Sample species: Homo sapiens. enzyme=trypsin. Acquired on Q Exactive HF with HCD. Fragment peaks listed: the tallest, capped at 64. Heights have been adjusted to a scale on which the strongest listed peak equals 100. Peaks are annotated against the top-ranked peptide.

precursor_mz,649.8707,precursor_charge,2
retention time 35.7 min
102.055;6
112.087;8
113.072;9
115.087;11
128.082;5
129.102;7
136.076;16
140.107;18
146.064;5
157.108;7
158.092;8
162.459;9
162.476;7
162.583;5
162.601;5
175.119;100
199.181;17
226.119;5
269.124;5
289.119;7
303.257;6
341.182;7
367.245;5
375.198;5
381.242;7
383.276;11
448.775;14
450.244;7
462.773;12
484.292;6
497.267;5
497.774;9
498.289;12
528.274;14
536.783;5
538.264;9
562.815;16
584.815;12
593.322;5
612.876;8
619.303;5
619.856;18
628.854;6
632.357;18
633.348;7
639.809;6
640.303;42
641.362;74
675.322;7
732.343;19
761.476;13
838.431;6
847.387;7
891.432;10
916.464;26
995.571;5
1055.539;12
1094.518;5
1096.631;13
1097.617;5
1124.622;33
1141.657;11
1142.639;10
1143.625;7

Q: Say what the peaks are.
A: 175.119 y1, 641.362 precursor-NH3 2+, 1124.622 b9, 916.464 y7, 732.343 y6, 199.181 a2, 562.815 b9 2+, 136.076 imm Y, 528.274 y8-NH3 2+, 761.476 b6, 1096.631 a9, 584.815 y9-NH3 2+, 1055.539 y8-NH3, 498.289 b8 2+, 462.773 b7 2+, 383.276 b3, 538.264 y4, 158.092 y1-NH3, 112.087 imm R-NH3, 381.242 b6 2+, 157.108 y1-H2O, 675.322 y5, 102.055 imm E, 536.783 y8 2+, 593.322 y9 2+, 375.198 y3, 995.571 b8

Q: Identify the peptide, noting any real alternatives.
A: LLRK[+56.0262]GHYAER, probability 90%